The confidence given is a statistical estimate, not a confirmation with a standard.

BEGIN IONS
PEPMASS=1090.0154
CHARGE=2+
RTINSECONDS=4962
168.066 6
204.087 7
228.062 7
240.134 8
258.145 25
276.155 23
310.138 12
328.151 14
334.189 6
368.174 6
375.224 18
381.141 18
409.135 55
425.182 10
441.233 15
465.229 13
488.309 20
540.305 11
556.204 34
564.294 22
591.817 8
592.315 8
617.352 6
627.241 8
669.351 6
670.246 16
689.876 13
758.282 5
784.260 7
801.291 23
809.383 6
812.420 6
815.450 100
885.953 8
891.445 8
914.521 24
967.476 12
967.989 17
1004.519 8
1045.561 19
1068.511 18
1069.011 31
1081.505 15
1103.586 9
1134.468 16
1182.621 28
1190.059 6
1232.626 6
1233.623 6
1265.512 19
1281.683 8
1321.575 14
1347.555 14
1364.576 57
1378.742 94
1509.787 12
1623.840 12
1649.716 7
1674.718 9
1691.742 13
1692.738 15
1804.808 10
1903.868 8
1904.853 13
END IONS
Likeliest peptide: [+43.0058]-SDYFNMPVHMVPTELVEK (99%)
Modified residues: carbamylation on the N-terminus
Chemical formula: C97H147N23O30S2
Calculated monoisotopic mass: 2178.0126 Da
Matched intensity: 83%
Bonds covered: 14 of 17
Neutral mass: 2178.016 Da
Residues whose order the peaks leave open: S1-D2, P12-T13, E17-K18
Assignments:
y2 276.155
y3 375.224
y4 488.309
y5 617.352
y7 815.450
y8 914.521
y9 1045.561
y10 1182.621
y10 2+ 591.817
y11 1281.683
y12 1378.742
y12 2+ 689.876
y13 1509.787
y14 1623.840
y14 2+ 812.420
y15 2+ 885.953
y16 2+ 967.476
b3 409.135
b4 556.204
b5 670.246
b6 801.291
b9 1134.468
b10 1265.512
b11 1364.576
b14 1691.742
b15 1804.808
b16 1903.868
y2-H2O 258.145
b2-H2O 228.062
b6-NH3 784.260
b11-NH3 1347.555
b14-NH3 1674.718
a3 381.141
precursor-NH3 2+ 1081.505
int(PTE-H2O) 310.138
int(PTE) 328.151
int(PVH) 334.189
int(VHM) 368.174
int(YFN) 425.182
int(PTEL) 441.233
int(MPVH) 465.229
int(PTELV) 540.305
int(PVHMV) 564.294
int(PTELVE) 669.351
y10 2+ iso1 592.315
b14 iso1 1692.738

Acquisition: Sampled organism(s): Homo sapiens. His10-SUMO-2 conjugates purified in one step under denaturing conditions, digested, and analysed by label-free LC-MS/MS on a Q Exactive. Experimental condition: strain: U2OS; treatment: hydroxyurea; time: 24 h; extract: His10-SUMO-2 conjugate purification (denaturing). Enzyme: trypsin. Note that fragmentation was by HCD.